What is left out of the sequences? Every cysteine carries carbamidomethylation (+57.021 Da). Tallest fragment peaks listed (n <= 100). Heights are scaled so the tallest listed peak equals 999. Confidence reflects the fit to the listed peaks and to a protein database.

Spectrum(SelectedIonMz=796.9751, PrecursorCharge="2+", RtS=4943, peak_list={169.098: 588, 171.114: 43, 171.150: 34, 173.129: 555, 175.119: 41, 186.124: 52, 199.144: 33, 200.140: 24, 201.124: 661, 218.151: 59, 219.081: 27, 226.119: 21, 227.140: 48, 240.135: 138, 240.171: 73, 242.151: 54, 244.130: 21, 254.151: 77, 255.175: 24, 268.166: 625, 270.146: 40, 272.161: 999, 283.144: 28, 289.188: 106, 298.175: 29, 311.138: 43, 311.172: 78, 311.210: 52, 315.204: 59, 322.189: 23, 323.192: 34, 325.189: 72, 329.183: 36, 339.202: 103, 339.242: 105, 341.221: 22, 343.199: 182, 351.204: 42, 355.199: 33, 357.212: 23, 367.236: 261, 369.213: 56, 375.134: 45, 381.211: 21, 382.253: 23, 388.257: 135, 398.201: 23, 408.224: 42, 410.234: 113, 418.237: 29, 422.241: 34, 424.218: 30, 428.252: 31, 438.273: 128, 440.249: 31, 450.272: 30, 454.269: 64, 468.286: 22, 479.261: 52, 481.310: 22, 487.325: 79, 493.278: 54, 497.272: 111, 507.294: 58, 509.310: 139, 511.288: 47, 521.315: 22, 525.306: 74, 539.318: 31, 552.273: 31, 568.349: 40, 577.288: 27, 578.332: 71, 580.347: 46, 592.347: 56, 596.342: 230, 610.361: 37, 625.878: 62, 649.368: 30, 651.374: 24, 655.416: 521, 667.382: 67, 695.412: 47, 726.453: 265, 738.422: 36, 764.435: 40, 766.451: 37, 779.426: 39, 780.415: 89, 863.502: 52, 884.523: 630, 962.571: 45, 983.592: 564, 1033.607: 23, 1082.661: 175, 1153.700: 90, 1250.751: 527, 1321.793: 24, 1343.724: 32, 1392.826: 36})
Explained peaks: b(3) 272.161 | b(2) 201.124 | y(10) 884.523 | int PAV 268.166 | int AP 169.098 | y(11) 983.592 | a(2) 173.129 | y(14) 1250.751 | y(7) 655.416 | y(8) 726.453 | int PAVV 367.236 | b(4) 343.199 | y(12) 1082.661 | int PAVVAA 509.310 | int AAP 240.135 | y(4) 388.257 | int PAVVA 438.273 | y(3) 289.188 | int VAAP 339.202 | y(13) 1153.700 | y(5) 487.325 | int AAPA 311.172 | b(3)-H2O 254.151 | int PAVVSA 525.306 | b(4)-H2O 325.189 | int PAVVS 454.269 | y(14) 2+ 625.878 | y(2) 218.151 | a(4) 315.204 | b(7)-H2O 592.347 | int VAA 242.151 | b(6)-H2O 493.278 | b(6) 511.288 | int VA 171.114 | y(13)-H2O 2+ 568.349 | b(7) 610.361 | y(16) 1392.826 | int VSAA 329.183 | int VV-CO 171.150 | b(5)-H2O 422.241 | int VV 199.144 | b(5) 440.249 | y(15) 1321.793 | y(2)-H2O 200.140 | int AVVS 357.212 | int AVVA 341.221
Suggested sequence: TVAAPAVVSAAPAVVAAK (99%)
Mods: none; Formula: C72H125N19O21; Mass error: +3.7 ppm; Intensity explained: 78%; From protein: Putative cuticle protein (BmorCPR59, C0H6Q1); Precursor neutral mass: 1591.936 Da

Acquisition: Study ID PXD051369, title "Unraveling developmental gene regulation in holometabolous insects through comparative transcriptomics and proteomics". The origin of the sample is Bombyx mori. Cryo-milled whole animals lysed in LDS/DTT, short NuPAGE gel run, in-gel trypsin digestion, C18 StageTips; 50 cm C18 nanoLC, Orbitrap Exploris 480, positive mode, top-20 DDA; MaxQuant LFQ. Conditions of this sample: material: whole animal; time: pupa, day 3 post-pupation; stage: pupa. The peptides come from proteins digested with trypsin. The mass spectrometer used was Orbitrap Exploris 480, with HCD as the fragmentation method.